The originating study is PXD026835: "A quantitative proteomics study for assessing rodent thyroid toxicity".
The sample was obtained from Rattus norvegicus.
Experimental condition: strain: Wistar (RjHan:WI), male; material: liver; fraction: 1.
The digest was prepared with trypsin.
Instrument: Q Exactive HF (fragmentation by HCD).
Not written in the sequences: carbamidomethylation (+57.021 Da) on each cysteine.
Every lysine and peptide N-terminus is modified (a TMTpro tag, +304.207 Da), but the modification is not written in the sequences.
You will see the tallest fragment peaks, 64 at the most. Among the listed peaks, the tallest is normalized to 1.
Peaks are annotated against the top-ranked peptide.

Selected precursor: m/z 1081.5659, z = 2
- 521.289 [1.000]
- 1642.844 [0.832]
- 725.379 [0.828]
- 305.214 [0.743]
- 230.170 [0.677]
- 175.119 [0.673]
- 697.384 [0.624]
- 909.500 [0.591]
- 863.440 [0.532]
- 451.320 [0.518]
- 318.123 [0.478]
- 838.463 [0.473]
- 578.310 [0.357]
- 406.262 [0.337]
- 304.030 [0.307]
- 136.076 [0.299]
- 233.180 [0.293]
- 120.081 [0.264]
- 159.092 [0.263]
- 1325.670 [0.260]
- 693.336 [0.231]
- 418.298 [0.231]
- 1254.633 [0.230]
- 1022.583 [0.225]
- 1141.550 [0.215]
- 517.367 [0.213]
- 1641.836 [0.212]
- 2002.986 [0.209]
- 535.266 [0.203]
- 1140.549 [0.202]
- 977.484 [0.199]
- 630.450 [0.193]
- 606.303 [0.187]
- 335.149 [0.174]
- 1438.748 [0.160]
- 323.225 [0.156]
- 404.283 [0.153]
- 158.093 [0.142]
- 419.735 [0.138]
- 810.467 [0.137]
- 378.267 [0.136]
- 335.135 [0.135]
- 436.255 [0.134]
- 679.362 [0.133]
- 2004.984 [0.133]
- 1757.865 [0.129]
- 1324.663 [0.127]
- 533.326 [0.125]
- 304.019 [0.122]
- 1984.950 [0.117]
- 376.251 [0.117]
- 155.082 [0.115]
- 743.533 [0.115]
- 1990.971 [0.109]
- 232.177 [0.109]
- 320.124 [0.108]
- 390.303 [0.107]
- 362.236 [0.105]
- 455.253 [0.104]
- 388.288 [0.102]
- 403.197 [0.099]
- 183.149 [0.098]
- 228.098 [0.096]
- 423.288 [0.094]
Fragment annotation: 175.119 y1; 335.149 y2; 535.266 y4; 606.303 y5; 693.336 y6; 863.440 y8; 977.484 y9; 1140.549 y10; 1324.663 y12; 1641.836 y15; 406.262 b1; 521.289 b2; 578.310 b3; 725.379 b4; 838.463 b5; 909.500 b6; 1022.583 b7; 158.093 y1-NH3; 318.123 y2-NH3; 378.267 a1; 697.384 a4; 810.467 a5; 320.124 internal-DGF; 335.135 internal-YNG; 120.081 immonium F; 136.076 immonium Y; 305.214 whole tag; 1141.550 y10 iso1
Candidates: {"TDGFLALYNGLSASLCR": 0.99}
Formula: C89[13C]7H153N23[15N]2O29S
Error: +0.5 ppm
Matched intensity: 58%
Protein match: Mitochondrial dicarboxylate carrier (Slc25a10, O89035)
Location: 53-69
Order not shown by the fragments: G10-L11, S14-L15